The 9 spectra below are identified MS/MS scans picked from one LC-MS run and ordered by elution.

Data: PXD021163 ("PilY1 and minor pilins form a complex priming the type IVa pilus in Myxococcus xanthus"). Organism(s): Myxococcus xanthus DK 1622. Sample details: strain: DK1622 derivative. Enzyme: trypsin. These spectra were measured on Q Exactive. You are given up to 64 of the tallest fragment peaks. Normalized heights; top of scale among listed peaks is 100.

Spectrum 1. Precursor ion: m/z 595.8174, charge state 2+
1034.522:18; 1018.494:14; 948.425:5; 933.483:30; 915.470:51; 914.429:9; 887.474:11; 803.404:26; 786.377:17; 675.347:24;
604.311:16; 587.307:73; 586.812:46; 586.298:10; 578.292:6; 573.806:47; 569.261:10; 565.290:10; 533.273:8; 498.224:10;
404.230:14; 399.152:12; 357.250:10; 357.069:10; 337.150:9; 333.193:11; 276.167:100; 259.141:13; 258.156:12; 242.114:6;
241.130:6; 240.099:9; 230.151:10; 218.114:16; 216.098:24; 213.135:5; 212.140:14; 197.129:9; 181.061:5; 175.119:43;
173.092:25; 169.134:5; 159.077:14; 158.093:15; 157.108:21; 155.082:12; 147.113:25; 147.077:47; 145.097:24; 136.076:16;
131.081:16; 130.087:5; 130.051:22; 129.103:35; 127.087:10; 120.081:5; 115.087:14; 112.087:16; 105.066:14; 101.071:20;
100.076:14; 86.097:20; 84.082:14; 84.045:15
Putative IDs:
#1 RTPAGFVGETR [90%]
Elemental formula: C51H83N17O16 | Cleavages seen: 4 of 10 | From protein: Lipoprotein (MXAN_5739, Q1D0E7)
Ion assignments: immonium E-H2O (84.045), immonium R-NH3 (112.087), immonium F (120.081), y1-H2O (157.108), y1-NH3 (158.093), y1 (175.119), b2-NH3 (241.130), b2 (258.156), y2-NH3 (259.141), y2 (276.167), p-H2O(2+) (586.812), p-NH3(2+) (587.307), a9 (887.474), b9 (915.470), y9 (933.483), y10 (1034.522)

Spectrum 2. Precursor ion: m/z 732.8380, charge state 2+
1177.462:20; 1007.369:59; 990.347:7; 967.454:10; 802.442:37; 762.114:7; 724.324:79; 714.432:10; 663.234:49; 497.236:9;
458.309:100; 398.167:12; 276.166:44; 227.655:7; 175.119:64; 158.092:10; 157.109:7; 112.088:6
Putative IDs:
#1 RC(+57.02)AC(+57.02)DASADGLIR [90%]
Elemental formula: C56H97N21O21S2 | Cleavages seen: 4 of 12 | From protein: Uncharacterized protein (MXAN_5685, Q1D0K0)
Ion assignments: immonium R-NH3 (112.088), y1-H2O (157.109), y1-NH3 (158.092), y1 (175.119), y4 (458.309), b5 (663.234), p-NH3(2+) (724.324), y8 (802.442), b9-NH3 (990.347), b9 (1007.369), b11 (1177.462)

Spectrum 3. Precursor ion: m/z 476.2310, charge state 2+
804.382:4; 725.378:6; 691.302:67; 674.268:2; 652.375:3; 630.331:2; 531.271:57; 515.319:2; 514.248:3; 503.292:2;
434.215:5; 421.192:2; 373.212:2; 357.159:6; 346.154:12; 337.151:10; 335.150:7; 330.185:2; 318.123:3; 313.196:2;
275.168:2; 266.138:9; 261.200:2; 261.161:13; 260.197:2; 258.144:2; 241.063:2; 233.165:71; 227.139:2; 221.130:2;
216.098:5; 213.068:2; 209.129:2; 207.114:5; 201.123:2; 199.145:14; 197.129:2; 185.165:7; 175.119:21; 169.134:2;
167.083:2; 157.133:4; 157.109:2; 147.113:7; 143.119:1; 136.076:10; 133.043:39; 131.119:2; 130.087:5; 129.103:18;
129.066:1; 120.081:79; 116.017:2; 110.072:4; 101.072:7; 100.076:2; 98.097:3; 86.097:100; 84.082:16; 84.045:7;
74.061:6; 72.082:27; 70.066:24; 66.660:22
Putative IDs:
#1 FIC(+57.02)PVC(+57.02)R [99%]
Elemental formula: C41H66N12O10S2 | Cleavages seen: 6 of 6 | From protein: Uncharacterized protein (MXAN_2087, Q1DAK7)
Ion assignments: immonium P (70.066), immonium V (72.082), immonium L/I (86.097), immonium F (120.081), immonium C(cam) (133.043), y1-H2O (157.109), internal PV-CO (169.134), y1 (175.119), internal PV (197.129), a2 (233.165), b2 (261.161), y4(2+) (266.138), y2-NH3 (318.123), y2 (335.150), y5(2+) (346.154), internal C(+57.02)PV (357.159), b3 (421.192), y3 (434.215), y4-NH3 (514.248), y4 (531.271), y5-NH3 (674.268), y5 (691.302), y6 (804.382)

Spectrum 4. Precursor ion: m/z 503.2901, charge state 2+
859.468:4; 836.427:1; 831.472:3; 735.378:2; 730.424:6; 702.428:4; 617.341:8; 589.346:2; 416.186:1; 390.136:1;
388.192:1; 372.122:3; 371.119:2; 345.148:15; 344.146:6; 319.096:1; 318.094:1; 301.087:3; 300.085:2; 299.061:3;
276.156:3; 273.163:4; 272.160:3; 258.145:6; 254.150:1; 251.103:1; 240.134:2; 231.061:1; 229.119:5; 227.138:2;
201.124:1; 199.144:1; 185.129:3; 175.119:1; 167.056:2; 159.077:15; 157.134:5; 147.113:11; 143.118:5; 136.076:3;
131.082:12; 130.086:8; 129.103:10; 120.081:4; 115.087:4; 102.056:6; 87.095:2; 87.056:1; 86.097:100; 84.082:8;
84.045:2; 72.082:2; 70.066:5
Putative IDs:
#1 REAFLLEK [90%]
Elemental formula: C46H76N12O13 | Cleavages seen: 3 of 7 | From protein: Lipoprotein (MXAN_0662, Q1DEJ3)
Ion assignments: immonium E-H2O (84.045), immonium K-NH3 (84.082), immonium L/I (86.097), immonium E (102.056), immonium F (120.081), y1-H2O (129.103), y1-NH3 (130.086), y1 (147.113), y2-H2O (258.145), y2 (276.156), a5 (589.346), b5 (617.341), a6 (702.428), b6 (730.424), a7 (831.472), b7 (859.468)

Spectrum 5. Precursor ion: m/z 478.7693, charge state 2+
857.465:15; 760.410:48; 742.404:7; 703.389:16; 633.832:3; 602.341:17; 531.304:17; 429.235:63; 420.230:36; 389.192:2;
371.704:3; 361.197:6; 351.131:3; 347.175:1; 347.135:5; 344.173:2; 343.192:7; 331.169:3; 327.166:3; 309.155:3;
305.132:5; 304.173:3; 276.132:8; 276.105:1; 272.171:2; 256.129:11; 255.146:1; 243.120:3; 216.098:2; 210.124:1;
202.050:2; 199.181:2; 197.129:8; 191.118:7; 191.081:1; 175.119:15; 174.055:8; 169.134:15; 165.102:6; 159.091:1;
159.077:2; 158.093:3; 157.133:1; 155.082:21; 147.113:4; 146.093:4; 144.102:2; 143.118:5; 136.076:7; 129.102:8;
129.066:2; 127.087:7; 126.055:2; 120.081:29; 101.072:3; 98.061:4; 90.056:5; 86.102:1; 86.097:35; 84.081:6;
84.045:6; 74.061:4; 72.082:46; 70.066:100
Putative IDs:
#1 VPGTAGIWR [99%]
Elemental formula: C44H69N13O11 | Cleavages seen: 7 of 8 | From protein: histidine kinase (MXAN_0712, Q1DEE3)
Ion assignments: immonium P (70.066), immonium V (72.082), immonium T (74.061), immonium L/I (86.097), internal AG-CO (101.072), internal PG-CO (127.087), internal AG (129.066), internal PG (155.082), y1-NH3 (158.093), internal GT (159.077), immonium W (159.091), a2 (169.134), y1 (175.119), b2 (197.129), internal PGT (256.129), internal PGTA (327.166), y6-H2O(2+) (343.192), y2-NH3 (344.173), y2 (361.197), y7-H2O(2+) (371.704), y8-H2O(2+) (420.230), y8(2+) (429.235), y4 (531.304), y5 (602.341), y6 (703.389), y7-H2O (742.404), y7 (760.410), y8 (857.465)

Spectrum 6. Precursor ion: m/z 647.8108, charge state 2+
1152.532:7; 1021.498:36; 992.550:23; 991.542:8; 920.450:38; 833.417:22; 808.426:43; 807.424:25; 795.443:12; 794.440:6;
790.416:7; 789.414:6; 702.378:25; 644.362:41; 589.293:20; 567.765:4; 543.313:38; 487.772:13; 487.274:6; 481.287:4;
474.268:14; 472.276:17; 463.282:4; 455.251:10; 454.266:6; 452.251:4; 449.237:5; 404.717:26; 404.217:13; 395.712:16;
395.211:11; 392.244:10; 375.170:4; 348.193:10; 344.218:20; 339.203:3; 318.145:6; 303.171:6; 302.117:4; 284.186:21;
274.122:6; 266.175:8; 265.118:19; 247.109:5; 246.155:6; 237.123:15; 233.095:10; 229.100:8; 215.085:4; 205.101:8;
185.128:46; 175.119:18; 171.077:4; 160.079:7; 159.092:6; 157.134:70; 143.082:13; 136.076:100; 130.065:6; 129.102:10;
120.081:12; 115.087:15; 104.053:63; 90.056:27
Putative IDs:
#1 AAMTSMLDEVAR [99%]
Elemental formula: C52H91N15O19S2 | Cleavages seen: 9 of 11 | From protein: Lipoprotein (MXAN_3835, Q1D5Q6)
Ion assignments: immonium M (104.053), a2 (115.087), b2 (143.082), y1 (175.119), y2 (246.155), b3 (274.122), b4 (375.170), y4 (474.268), y10-H2O(2+) (567.765), y5 (589.293), y6 (702.378), y7 (833.417), y8 (920.450), y9 (1021.498), y10 (1152.532)

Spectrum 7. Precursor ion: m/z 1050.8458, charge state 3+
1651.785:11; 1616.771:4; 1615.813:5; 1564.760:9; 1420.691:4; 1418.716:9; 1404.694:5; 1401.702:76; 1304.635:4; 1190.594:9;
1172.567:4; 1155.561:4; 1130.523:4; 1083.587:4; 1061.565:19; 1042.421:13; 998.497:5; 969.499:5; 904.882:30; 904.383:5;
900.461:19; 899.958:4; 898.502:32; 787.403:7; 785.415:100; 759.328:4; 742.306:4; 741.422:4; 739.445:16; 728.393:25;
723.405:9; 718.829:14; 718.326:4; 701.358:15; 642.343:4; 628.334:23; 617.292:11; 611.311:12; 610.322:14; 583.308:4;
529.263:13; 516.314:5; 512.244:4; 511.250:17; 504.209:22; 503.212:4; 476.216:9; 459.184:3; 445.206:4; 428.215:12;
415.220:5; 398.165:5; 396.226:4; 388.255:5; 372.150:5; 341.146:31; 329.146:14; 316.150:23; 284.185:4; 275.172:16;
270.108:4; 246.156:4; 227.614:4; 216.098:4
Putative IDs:
#1 TVDVNVISNTEAQQSYPNEYIGPDQIGAK [99%]
Elemental formula: C136H212N36O50 | Cleavages seen: 18 of 28 | From protein: Peptidase, S1A (Chymotrypsin) subfamily (MXAN_1650, Q1DBS1)
Ion assignments: internal NT (216.098), internal GPD (270.108), y3 (275.172), b3 (316.150), internal DVN (329.146), internal PNE (341.146), y4 (388.255), internal GPDQ (398.165), b4 (415.220), internal VDVN (428.215), internal QSYP (476.216), internal YPNE (504.209), b5-H2O (511.250), b5-NH3 (512.244), y5 (516.314), b5 (529.263), b6-H2O (610.322), b6-NH3 (611.311), internal PNEYI (617.292), b6 (628.334), y13(2+) (701.358), b7-H2O (723.405), y7 (728.393), b7 (741.422), y8 (785.415), y9 (898.502), y10 (1061.565), b11-NH3 (1155.561), b11 (1172.567), y11 (1190.594), y12 (1304.635), y13 (1401.702), y14 (1564.760), y15 (1651.785)

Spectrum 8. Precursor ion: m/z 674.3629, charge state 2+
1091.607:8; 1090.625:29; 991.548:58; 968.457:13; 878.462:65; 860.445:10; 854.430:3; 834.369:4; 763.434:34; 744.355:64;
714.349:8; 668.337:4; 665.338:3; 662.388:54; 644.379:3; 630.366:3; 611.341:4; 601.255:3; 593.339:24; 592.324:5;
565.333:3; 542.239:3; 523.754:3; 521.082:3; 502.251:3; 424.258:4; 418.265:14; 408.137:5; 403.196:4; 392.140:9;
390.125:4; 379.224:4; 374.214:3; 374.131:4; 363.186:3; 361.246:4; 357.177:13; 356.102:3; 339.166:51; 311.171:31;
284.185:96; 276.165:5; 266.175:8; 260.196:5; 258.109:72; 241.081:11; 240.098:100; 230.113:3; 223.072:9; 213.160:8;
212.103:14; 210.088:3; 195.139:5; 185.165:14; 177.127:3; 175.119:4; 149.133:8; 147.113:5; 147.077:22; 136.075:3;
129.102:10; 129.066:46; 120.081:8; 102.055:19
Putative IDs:
#1 EQVIDTPFGTLK [99%]
Elemental formula: C61H98N14O20 | Cleavages seen: 10 of 11 | From protein: Lipoprotein (MXAN_4425, Q1D427)
Ion assignments: a1 (102.055), immonium F (120.081), y1-H2O (129.102), y1 (147.113), internal VI-CO (185.165), internal VI (213.160), a2 (230.113), b2-H2O (240.098), b2-NH3 (241.081), b2 (258.109), y2 (260.196), b3-H2O (339.166), b3 (357.177), y3 (361.246), internal TPFG (403.196), y4 (418.265), y5 (565.333), y6-H2O (644.379), y6 (662.388), y7 (763.434), y8-H2O (860.445), y8 (878.462), y9 (991.548), y10 (1090.625)

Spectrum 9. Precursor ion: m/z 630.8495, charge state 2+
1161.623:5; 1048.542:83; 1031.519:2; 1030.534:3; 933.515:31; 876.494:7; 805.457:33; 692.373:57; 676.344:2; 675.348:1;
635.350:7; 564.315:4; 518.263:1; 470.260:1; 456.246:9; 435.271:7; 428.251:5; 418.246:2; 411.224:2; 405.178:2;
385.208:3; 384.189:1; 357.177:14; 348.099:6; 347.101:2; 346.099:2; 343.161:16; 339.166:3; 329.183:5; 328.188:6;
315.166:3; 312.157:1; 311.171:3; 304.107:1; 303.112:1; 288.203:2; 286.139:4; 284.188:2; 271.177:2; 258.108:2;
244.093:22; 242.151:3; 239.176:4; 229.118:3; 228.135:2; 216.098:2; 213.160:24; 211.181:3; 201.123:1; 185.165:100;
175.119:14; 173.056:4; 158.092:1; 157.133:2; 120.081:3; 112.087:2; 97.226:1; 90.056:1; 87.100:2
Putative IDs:
#1 VIDGAIGAEFLR [99%]
Elemental formula: C57H93N15O17 | Cleavages seen: 11 of 11 | From protein: Acetyltransferase component of pyruvate dehydrogenase complex (pdhC, Q1D8Y6)
Ion assignments: immonium R-NH3 (112.087), immonium F (120.081), y1-NH3 (158.092), internal DG (173.056), y1 (175.119), a2 (185.165), internal ID-CO (201.123), b2 (213.160), internal ID (229.118), internal GAI (242.151), internal DGA (244.093), internal GAE (258.108), y2-NH3 (271.177), internal IDG (286.139), y2 (288.203), b3 (328.188), internal IDGA (357.177), b4 (385.208), internal GAEF (405.178), y3-NH3 (418.246), a5 (428.251), y3 (435.271), b5 (456.246), y4 (564.315), y5 (635.350), y6-NH3 (675.348), y6 (692.373), y7 (805.457), y8 (876.494), y9 (933.515), y10-H2O (1030.534), y10-NH3 (1031.519), y10 (1048.542), y11 (1161.623)